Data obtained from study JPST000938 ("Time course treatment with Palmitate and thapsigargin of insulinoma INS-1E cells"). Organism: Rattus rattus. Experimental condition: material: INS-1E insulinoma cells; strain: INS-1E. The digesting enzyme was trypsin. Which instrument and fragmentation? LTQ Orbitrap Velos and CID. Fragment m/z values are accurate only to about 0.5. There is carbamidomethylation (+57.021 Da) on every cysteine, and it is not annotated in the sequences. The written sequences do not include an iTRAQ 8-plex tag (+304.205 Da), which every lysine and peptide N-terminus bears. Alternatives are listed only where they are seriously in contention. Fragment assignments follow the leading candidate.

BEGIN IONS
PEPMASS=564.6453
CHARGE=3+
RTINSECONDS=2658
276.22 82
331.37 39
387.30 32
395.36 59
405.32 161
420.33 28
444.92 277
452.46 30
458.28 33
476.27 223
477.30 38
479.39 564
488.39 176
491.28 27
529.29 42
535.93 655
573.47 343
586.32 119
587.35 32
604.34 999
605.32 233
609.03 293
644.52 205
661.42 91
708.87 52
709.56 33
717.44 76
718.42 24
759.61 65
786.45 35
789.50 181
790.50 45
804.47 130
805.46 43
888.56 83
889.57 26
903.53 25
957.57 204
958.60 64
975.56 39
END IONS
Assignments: 276.22 y2, 387.30 y3-H2O, 405.32 y3, 420.33 b1, 444.92 b6^2+, 452.46 y9^2+, 458.28 y4-H2O, 476.27 y4, 477.30 y4 isotope, 479.39 b7-H2O^2+, 488.39 b7^2+, 491.28 b2, 529.29 y5-H2O, 535.93 b8-H2O^2+, 573.47 b9^2+, 586.32 y6-H2O, 604.34 y6, 605.32 y6 isotope, 609.03 b10^2+, 644.52 b11^2+, 661.42 b4, 708.87 b12^2+, 717.44 y7, 718.42 y7 isotope, 759.61 b13^2+, 786.45 y8-H2O, 789.50 b5, 790.50 b5 isotope, 804.47 y8, 805.46 y8 isotope, 888.56 b6, 889.57 b6 isotope, 903.53 y9, 957.57 b7-H2O, 975.56 b7
Proposed peptide: DAGLQVSLGAAETR, probability 0.99
Modified residues: only the fixed ones
Precursor error: -0.9 ppm
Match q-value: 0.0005
Protein: G protein-regulated inducer of neurite outgrowth 1 (Gprin1, A0A8I6AJM0)
Neutral mass: 1690.914 Da
Order not fixed by the main ion series: G3-L4